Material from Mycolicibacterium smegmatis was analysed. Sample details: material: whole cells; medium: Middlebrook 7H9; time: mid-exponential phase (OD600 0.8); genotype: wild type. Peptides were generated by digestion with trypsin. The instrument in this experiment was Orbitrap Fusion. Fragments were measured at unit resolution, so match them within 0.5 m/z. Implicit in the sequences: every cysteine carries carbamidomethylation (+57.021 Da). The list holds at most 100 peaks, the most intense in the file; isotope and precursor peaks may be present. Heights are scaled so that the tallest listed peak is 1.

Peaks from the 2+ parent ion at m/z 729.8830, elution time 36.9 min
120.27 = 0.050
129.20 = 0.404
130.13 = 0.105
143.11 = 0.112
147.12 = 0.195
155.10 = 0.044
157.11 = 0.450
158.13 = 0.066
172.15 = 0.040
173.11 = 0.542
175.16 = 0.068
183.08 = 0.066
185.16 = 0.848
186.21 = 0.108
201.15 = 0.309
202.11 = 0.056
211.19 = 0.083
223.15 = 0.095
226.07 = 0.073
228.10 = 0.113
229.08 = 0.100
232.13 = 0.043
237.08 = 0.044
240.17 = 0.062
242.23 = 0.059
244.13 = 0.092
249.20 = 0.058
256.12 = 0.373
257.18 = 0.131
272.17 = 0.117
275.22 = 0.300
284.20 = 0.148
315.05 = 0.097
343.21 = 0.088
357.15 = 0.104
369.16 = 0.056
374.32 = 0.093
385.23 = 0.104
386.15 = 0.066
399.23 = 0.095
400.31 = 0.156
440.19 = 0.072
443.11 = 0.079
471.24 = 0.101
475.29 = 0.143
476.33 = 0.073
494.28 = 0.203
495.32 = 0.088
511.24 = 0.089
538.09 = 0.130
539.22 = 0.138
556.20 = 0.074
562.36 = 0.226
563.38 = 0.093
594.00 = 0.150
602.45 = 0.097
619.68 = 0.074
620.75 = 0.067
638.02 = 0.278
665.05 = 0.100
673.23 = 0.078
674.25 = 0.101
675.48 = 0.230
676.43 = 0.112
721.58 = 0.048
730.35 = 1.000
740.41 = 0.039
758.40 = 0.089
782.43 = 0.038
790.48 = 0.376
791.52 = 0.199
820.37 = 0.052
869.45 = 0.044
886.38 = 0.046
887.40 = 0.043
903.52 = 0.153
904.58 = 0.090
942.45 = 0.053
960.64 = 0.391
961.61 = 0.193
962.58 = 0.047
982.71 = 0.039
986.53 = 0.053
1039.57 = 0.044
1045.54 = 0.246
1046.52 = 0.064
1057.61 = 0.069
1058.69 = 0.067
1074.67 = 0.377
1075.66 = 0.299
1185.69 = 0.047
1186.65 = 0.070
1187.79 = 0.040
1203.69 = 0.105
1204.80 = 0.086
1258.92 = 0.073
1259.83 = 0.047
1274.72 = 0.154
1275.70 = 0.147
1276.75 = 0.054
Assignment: SIDGTVQYTPLHK
Confidence: 90%
Chemical formula: C65H103N17O21; Calculated monoisotopic mass: 1457.7514 Da; Precursor mass error: +0.0 ppm; Bond coverage: 6 of 12; From protein: Ribosomal-protein-alanine acetyltransferase (rimI, A0QSS0); Location: 2-14; Taxon: Mycolicibacterium smegmatis; Observed mass: 1457.751 Da
Fragment annotation:
m/z 147.12: y1 +K
m/z 284.20: y2 +H
m/z 494.28: y4 +PL
m/z 758.40: y6 +YT
m/z 886.38: y7 +Q
m/z 201.15: b2 +SI
m/z 129.20: y1-H2O
m/z 740.41: y6-H2O
m/z 869.45: y7-NH3
m/z 183.08: b2-H2O
m/z 1045.54: b10-NH3
m/z 173.11: a2
m/z 495.32: y4 M+1
m/z 1046.52: b10-NH3 M+1